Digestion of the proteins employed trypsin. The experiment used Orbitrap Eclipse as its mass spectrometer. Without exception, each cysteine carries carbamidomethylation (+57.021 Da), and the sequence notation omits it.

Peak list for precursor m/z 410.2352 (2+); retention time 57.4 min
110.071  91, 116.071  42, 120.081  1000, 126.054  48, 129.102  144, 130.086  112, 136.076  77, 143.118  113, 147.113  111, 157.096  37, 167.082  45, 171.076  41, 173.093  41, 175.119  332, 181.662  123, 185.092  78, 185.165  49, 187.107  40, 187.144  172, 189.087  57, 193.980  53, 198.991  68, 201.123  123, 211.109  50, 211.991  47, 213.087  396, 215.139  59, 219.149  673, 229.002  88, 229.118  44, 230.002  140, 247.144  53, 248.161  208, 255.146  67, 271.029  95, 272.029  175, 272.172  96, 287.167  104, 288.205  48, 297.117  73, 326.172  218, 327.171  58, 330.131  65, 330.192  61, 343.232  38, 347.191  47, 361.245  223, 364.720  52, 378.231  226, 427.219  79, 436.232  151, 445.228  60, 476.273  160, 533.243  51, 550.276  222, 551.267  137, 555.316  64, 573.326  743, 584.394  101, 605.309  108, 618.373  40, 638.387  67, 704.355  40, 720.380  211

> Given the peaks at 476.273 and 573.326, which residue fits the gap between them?
Delta = 97.053; match: proline (P) (residue mass 97.053).

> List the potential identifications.
#1 FVPDLTK [99%]

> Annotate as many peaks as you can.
[(147.113, "y1"), (248.161, "y2"), (361.245, "y3"), (476.273, "y4"), (573.326, "y5"), (287.167, "y5++"), (247.144, "b2"), (129.102, "y1-H2O"), (130.086, "y1-NH3"), (343.232, "y3-H2O"), (555.316, "y5-H2O"), (219.149, "a2"), (185.092, "internal PD-CO"), (187.144, "internal LT-CO"), (201.123, "internal DL-CO"), (213.087, "internal PD"), (215.139, "internal LT"), (229.118, "internal DL"), (326.172, "internal PDL"), (427.219, "internal PDLT"), (120.081, "imm. F")]

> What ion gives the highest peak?
m/z 120.081 is imm. F: the immonium ion of phenylalanine.

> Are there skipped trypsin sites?
None present.

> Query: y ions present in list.
y1, y2, y3, y4 and y5.

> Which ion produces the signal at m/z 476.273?
You are looking at y4 at m/z 476.273, which corresponds to the last 4 residues (DLTK), charge 1+.